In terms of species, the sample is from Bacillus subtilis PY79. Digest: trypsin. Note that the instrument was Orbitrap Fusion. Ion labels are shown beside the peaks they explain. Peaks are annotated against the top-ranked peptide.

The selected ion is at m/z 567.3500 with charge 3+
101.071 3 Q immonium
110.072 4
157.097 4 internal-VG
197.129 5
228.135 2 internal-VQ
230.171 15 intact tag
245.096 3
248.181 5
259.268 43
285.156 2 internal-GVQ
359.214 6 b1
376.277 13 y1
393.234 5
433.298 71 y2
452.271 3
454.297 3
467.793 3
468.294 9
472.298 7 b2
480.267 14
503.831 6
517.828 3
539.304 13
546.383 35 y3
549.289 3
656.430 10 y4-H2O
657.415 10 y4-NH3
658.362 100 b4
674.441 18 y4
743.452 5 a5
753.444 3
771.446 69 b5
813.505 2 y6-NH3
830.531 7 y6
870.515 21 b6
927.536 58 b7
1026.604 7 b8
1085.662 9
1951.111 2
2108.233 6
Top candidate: (tmt)-EIADIVGVQLGK(tmt)
How sure: 0.99
Formula: C71[13C]8H136N16[15N]2O22
Calculated monoisotopic mass: 1699.0286 Da
Precursor error: -0.2 ppm
Intensity explained: 77%
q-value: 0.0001
From protein: Ribose-phosphate pyrophosphokinase (prs, P14193)
Precursor neutral mass: 1699.028 Da